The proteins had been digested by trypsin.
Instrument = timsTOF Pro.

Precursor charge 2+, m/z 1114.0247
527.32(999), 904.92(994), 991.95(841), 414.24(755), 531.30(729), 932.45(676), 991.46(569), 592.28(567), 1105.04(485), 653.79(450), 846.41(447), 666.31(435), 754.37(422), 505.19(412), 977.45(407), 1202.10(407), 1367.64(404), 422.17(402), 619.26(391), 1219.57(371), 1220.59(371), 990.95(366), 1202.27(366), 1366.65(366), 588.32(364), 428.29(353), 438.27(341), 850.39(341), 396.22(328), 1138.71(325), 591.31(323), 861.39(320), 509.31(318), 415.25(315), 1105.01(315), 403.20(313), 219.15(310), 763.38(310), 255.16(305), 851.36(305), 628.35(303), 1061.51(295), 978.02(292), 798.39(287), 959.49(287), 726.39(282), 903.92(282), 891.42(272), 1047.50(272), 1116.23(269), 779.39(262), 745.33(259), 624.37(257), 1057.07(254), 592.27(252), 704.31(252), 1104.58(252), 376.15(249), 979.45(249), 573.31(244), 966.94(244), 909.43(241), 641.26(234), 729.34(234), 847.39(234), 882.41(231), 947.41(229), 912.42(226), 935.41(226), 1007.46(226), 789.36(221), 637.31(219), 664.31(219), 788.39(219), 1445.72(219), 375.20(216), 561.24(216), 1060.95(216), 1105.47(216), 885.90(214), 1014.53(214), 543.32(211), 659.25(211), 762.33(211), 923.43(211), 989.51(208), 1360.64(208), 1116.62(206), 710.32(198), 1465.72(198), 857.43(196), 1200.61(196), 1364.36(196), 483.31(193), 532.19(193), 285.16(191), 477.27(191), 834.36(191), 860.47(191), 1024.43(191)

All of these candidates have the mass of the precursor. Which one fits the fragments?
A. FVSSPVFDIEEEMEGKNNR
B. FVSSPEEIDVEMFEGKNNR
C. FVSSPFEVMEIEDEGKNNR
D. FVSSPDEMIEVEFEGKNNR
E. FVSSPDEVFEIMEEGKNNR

Option E, FVSSPDEVFEIMEEGKNNR.

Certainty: 0.99
Peak annotations: 219.15 -> a2, 403.20 -> y3, 531.30 -> y4, 588.32 -> y5, 762.33 -> b7, 789.36 -> y13-17^2+, 846.41 -> y7, 861.39 -> b8, 903.92 -> y15^2+, 977.45 -> y8, 990.95 -> y17^2+, 991.46 -> y17^2+ 13C, 991.95 -> y17^2+ 13C2, 1105.01 -> prec-18^2+, 1219.57 -> y10, 1366.65 -> y11, 1465.72 -> y12